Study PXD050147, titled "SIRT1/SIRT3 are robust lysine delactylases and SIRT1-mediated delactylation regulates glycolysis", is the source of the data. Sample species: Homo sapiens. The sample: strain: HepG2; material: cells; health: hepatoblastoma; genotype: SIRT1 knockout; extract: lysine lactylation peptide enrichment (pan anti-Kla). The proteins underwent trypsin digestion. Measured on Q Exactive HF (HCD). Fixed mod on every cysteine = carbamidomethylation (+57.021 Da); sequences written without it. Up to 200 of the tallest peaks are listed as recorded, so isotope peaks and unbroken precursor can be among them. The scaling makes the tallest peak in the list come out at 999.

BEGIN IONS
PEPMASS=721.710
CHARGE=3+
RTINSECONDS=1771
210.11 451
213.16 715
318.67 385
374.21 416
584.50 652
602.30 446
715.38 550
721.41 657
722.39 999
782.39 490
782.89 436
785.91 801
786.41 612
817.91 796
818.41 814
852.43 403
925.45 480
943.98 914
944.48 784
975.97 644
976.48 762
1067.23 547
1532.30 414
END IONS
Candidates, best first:
1. VITSQAGK[+72.0211]GLM[+15.9949]HHLNNAQR, 35%
2. something else, 65%
Observed mass: 2162.108 Da
Labelled peaks: 213.16: b2, 374.21: y3, 602.30: y5, 715.38: y6, 782.39: y13(2+), 782.89: y13(2+) M+1, 785.91: y14-CH4SO(2+), 786.41: y14-CH4SO(2+) M+1, 817.91: y14(2+), 818.41: y14(2+) M+1, 852.43: y7, 925.45: y16(2+), 943.98: y17-CH4SO(2+), 944.48: y17-CH4SO(2+) M+1, 975.97: y17(2+), 976.48: y17(2+) M+1